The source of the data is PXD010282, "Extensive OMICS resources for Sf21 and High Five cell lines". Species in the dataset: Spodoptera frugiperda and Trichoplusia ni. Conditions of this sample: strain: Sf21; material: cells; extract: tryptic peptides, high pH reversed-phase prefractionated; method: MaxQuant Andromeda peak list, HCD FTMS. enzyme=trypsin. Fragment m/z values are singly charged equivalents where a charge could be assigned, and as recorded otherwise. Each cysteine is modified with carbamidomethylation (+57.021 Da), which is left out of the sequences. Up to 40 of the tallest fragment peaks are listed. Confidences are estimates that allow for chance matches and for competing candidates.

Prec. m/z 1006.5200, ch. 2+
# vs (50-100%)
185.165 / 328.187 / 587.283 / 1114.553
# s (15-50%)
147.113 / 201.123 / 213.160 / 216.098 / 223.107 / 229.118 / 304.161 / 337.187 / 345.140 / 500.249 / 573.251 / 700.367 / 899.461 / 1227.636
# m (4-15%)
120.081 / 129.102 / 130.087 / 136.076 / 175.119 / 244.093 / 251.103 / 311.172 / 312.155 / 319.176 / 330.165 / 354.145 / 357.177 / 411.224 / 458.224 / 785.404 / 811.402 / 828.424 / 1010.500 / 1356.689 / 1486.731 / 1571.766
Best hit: IVDLTNEISQAQISYW[Trp->Kynurenin]K
Match probability: 0.90
Alternatives: none
Modifications: oxidation to kynurenine on W16 | Elemental formula: C90H142N22O30 | Error: -0.4 ppm | Bond coverage: 13 of 16 | Precursor neutral mass: 2011.025 Da | Order not fixed by the main ion series: I1-V2, T5-N6, S9-Q10
What each peak is:
mz,ion
129.102,y_1-H2O
130.087,y_1-NH3
136.076,immonium Y
147.113,y_1
185.165,a_2
201.123,int IS
213.160,b_2
216.098,int TN
223.107,int SY-CO
229.118,int DL
244.093,int NE
251.103,int SY
312.155,int DLT-H2O
319.176,y_2-H2O
328.187,b_3
330.165,int DLT
337.187,y_2
345.140,int TNE
354.145,int YW[Trp->Kynurenin]
357.177,int NEI
458.224,int LTNE
500.249,y_3
587.283,y_4
700.367,y_5
785.404,b_7
811.402,y_6-NH3
828.424,y_6
899.461,y_7
1010.500,y_8-NH3
1114.553,y_9
1227.636,y_10
1356.689,y_11
1571.766,y_13